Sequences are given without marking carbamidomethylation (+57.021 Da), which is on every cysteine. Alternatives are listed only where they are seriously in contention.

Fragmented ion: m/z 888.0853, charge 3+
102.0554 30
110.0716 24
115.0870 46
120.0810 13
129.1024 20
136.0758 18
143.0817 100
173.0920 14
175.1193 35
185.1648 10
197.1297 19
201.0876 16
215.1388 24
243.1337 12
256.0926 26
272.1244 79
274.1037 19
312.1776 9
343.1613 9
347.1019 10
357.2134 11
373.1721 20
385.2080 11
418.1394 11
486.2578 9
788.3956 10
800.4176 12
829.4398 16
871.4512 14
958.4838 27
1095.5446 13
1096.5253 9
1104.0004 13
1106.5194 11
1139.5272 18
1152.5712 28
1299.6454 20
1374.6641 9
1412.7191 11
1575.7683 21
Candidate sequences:
1. AAEIADCEQVYLFGHSAGGQFVHR (99%)
Chemical formula: C117H172N34O36S; Error: -2.0 ppm; Bond coverage: 14 of 23; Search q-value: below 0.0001; From protein: Alpha/beta hydrolase family protein (L490_4423, A0ABR4RLC7); Protein's organism: Bordetella bronchiseptica
Fragment assignments: 175.1193 y(1) | 312.1776 y(2) | 800.4176 y(7) | 871.4512 y(8) | 958.4838 y(9) | 1095.5446 y(10) | 1152.5712 y(11) | 1299.6454 y(12) | 1412.7191 y(13) | 788.3956 y(14) 2+ | 1104.0004 y(19) 2+ | 1139.5272 y(20) 2+ | 143.0817 b(2) | 272.1244 b(3) | 385.2080 b(4) | 115.0870 a(2) | 357.2134 a(4) | 173.0920 AE-CO internal | 201.0876 AE internal | 215.1388 EI-CO internal | 243.1337 EI internal | 347.1019 ADC internal | 418.1394 CEQ internal | 102.0554 imm(E) | 110.0716 imm(H) | 120.0810 imm(F) | 136.0758 imm(Y)

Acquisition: Origin (species): Bordetella bronchiseptica. Sample conditions: material: cells; medium: Stainer-Scholte medium. Proteolysis: trypsin. Note that the instrument was Q Exactive.